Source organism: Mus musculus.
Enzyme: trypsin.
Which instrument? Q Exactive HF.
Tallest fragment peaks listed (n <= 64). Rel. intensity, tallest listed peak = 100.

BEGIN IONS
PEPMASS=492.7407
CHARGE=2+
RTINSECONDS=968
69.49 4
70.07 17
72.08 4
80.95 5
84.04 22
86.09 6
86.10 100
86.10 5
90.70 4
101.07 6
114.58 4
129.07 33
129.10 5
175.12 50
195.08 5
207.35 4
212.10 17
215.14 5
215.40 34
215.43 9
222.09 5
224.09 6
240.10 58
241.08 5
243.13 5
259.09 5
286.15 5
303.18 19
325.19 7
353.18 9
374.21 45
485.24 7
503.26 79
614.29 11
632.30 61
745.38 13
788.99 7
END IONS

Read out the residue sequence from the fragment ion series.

The precursor at m/z 492.7407, charge 2+, has a neutral mass of 983.467 Da.

The y series goes from the C-terminus, and its starting value is water plus a proton (19.018):
y1 175.12: +156.10 = R
y2 303.18: +128.06 = Q
y3 374.21: +71.03 = A
y4 503.26: +129.05 = E
y5 632.30: +129.04 = E
y6 745.38: +113.08 = L/I
Subtracting the last y ion from MH+: 239.09 = residues not identified by this step

With a proton (1.007) as the starting point, the b ladder from the N-terminus reads:
b 240.10: +239.09 = residues not identified by this step
b 353.18: +113.08 = L/I

The steps fix (239.09 Da)LEEAQR, where a mass stands for residues that they leave open. I and L are not distinguished.

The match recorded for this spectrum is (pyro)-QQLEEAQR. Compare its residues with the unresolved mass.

239.09: (pyro)-QQ, 239.091 by calculation
Its calculated mass is 983.467 Da, and the precursor gives 983.467.

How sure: firm
What each peak is: 84.04: a1, 86.10: L/I immonium, 101.07: Q immonium, 175.12: y1, 212.10: a2, 215.14: LE-CO internal, 222.09: b2-H2O, 240.10: b2, 243.13: LE internal, 259.09: EE internal, 286.15: y2-NH3, 303.18: y2, 325.19: a3, 353.18: b3, 374.21: y3, 485.24: y4-H2O, 503.26: y4, 614.29: y5-H2O, 632.30: y5, 745.38: y6